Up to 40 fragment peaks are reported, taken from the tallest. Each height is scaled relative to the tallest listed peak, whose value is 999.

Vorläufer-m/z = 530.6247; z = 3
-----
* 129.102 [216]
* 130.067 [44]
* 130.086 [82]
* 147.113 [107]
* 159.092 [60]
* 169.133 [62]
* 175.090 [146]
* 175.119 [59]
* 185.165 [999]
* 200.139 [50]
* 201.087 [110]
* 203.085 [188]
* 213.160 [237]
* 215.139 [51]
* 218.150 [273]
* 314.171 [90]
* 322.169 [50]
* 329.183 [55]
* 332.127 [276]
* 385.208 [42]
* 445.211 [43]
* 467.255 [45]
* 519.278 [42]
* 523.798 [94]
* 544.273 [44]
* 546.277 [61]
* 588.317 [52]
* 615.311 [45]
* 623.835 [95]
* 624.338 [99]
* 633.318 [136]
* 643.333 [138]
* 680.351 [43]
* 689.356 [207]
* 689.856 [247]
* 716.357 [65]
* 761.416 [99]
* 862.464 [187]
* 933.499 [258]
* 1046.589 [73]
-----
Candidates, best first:
1. VIMAELATKNSKWV - very likely, 90%
PTMs: none
Chemical formula: C72H120N18O20S
Monoisotopic mass: 1588.8647 Da
Error: -7.8 ppm
Share of listed intensity explained: 58%
Backbone bonds with an ion: 9 of 13
Organism: Homo sapiens
Observed mass: 1588.852 Da
Fragment annotation: W immonium (159.092) | a2 (185.165) | b2 (213.160) | y8²⁺ (467.255) | y4 (519.278) | y9²⁺ (523.798) | b5 (544.273) | y10²⁺ (588.317) | y5-H2O (615.311) | y11²⁺ (623.835) | y11²⁺ isotope (624.338) | y5 (633.318) | y12-H2O²⁺ (680.351) | y12²⁺ (689.356) | y12²⁺ isotope (689.856) | y6 (761.416) | y7 (862.464) | y8 (933.499) | y9 (1046.589)

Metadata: Taxon: Homo sapiens. Which fragmentation method? HCD.